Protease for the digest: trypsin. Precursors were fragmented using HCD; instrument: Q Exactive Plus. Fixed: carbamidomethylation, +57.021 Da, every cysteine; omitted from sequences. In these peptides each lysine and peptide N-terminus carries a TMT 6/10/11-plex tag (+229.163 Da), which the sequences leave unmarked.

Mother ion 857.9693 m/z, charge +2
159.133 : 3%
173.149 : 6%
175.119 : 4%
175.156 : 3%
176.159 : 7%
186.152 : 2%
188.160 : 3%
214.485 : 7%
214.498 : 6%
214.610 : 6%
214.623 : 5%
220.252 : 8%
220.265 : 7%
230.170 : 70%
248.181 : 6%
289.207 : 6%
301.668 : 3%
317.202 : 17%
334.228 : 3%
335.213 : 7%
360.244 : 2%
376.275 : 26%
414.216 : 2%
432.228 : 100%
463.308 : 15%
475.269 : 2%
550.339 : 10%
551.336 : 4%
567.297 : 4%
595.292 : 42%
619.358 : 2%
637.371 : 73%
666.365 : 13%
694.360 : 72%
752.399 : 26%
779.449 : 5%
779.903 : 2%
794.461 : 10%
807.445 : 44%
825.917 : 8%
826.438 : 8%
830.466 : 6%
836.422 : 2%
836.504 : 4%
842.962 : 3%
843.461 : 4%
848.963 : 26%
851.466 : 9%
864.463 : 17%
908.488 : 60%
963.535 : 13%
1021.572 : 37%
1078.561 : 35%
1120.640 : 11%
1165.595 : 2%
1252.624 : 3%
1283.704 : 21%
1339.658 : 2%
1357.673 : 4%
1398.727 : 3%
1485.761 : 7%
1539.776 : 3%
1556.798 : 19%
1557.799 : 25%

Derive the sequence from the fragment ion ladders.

The precursor m/z of 857.9693 at charge 2+ translates to a neutral mass of 1713.924 Da.

y ions, from the C-terminus, starting at water plus a proton (19.018):
y1 376.275: +357.257 = K(+229.16)
y2 463.308: +87.033 = S
y3 550.339: +87.031 = S
y4 637.371: +87.032 = S
y5 752.399: +115.028 = D
y6 851.466: +99.067 = V
y7 908.488: +57.022 = G
y8 1021.572: +113.084 = L/I
y9 1120.640: +99.068 = V
y10 1283.704: +163.064 = Y
y11 1398.727: +115.023 = D
Mass difference, last y ion to MH+: 316.20 = S with the terminal +229.16

Take a proton (1.007) as the start and read the b series from the N-terminus:
b1 317.202: +316.195 = S with the terminal +229.16
b2 432.228: +115.026 = D
b3 595.292: +163.064 = Y
b4 694.360: +99.068 = V
b5 807.445: +113.085 = L/I
b6 864.463: +57.018 = G
b7 963.535: +99.072 = V
b8 1078.561: +115.026 = D
b9 1165.595: +87.034 = S
b10 1252.624: +87.029 = S
b11 1339.658: +87.034 = S
Difference between MH+ less water and the last b ion: 357.26 = K(+229.16)

The spectrum matches SDYVIGVDSSSK, whose calculated mass is 1713.919 Da. The mass differences alone cannot distinguish L from I.

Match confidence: 0.99
Matched peaks:
* 230.170 = cleaved tag
* 289.207 = a1
* 317.202 = b1
* 376.275 = y1
* 414.216 = b2-H2O
* 432.228 = b2
* 463.308 = y2
* 550.339 = y3
* 567.297 = a3
* 595.292 = b3
* 619.358 = y4-H2O
* 637.371 = y4
* 666.365 = a4
* 694.360 = b4
* 752.399 = y5
* 779.449 = a5
* 807.445 = b5
* 848.963 = precursor-H2O^2
* 851.466 = y6
* 864.463 = b6
* 908.488 = y7
* 963.535 = b7
* 1021.572 = y8
* 1078.561 = b8
* 1120.640 = y9
* 1165.595 = b9
* 1252.624 = b10
* 1283.704 = y10
* 1339.658 = b11
* 1398.727 = y11